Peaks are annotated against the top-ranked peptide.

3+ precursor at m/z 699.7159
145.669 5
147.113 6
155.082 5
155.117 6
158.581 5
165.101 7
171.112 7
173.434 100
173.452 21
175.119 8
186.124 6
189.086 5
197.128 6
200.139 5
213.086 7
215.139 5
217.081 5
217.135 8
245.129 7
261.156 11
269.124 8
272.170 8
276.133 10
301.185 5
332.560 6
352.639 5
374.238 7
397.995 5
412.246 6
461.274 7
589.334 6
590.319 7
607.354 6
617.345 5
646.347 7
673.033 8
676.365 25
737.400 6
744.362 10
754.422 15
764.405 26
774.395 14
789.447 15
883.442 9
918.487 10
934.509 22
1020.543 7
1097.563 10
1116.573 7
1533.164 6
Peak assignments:
- y1, 147.113
- b2, 155.082
- y2-H2O, 186.124
- y3, 261.156
- b3, 269.124
- y4, 374.238
- y5, 461.274
- y6, 589.334
- b11^2+, 590.319
- b6, 607.354
- b12-NH3^2+, 646.347
- y7, 676.365
- b7-NH3, 737.400
- b7, 754.422
- y8, 789.447
- y9, 918.487
- y19^2+, 1020.543
- y11-NH3, 1116.573
Call: GPNIKPFPLNTELSQSIGGK
P(correct): 0.99
PTMs: none
Molecular formula: C94H153N25O29
Calculated mass: 2096.1266 Da
Error: -0.3 ppm
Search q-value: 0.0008
Neutral mass: 2096.126 Da

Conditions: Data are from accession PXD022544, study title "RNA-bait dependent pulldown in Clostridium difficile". Origin (species): Clostridioides difficile 630. The sample: strain: 630; material: cell lysate; extract: RNA-bait pull-down eluate (streptavidin beads). The protease here was trypsin. Instrument and fragmentation method: Orbitrap Fusion, HCD.